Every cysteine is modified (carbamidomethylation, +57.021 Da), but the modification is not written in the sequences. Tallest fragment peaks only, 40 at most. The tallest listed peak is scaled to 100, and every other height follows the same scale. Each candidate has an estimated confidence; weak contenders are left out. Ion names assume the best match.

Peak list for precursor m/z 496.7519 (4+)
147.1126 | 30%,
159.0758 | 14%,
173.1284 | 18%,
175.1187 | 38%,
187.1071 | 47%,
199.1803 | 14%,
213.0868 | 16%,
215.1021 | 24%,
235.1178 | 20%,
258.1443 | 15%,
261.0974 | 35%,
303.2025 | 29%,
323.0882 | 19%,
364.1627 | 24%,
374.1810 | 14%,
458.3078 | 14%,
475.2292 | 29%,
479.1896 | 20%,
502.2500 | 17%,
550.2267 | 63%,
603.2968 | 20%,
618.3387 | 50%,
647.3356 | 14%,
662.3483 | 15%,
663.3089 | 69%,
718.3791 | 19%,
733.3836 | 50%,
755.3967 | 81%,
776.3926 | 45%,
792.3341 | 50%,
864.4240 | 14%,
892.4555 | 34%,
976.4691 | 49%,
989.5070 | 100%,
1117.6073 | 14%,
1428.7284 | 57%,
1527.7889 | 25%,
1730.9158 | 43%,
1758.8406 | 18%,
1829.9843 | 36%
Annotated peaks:
175.12: y1
458.31: y4
618.34: y5
755.40: y6
892.46: y7
989.51: y8
1117.61: y9
1758.84: y14
ID: KPDTDYFKPHHCVALR (confident)
PTMs: only the fixed ones
Elemental formula: C89H134N26O24S
Calculated mass: 1982.9785 Da
Precursor mass error: -0.0 ppm
Backbone bonds with an ion: 8 of 15
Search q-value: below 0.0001
Species: Homo sapiens

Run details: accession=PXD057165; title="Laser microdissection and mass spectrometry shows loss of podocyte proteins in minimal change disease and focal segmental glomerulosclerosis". This one is from Homo sapiens. Recorded for this sample: material: kidney glomeruli (laser-microdissected, FFPE biopsy); clinical group: membranous nephropathy. Proteins were cut into peptides with trypsin. The instrument was Q Exactive.